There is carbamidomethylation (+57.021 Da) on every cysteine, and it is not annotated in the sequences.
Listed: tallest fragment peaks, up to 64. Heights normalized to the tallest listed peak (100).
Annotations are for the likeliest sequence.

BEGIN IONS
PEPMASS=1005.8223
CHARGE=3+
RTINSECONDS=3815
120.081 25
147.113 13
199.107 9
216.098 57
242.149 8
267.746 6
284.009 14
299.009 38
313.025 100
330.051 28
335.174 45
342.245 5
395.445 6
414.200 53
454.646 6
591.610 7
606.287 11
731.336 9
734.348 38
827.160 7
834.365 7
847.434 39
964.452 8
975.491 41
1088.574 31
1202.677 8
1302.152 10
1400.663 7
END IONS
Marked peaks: y(1) +K 147.11 | y(3) +GM 335.17 | y(6) +DGV 606.29 | y(7) +Q 734.35 | y(8) +I 847.43 | y(9) +Q 975.49 | y(10) +L 1088.57 | b(2) +SQ 216.10 | b(4) +PT 414.20 | b(7) +PGY 731.34 | int PT 199.11 | int LQ 242.15 | Imm-F 120.08
Possible sequences: {"SQPTPGYFTDDQTLDFLLQIQDGVGMK at M+1": "very likely, 90%"}
Mods: none | Calculated mass: 3013.4379 Da | Bond coverage: 10 of 26 | Neutral mass: 3014.445 Da (M+1 peak)

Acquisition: Organism of origin: Homo sapiens. Enzyme used for proteolysis: trypsin. The data were collected using HCD fragmentation.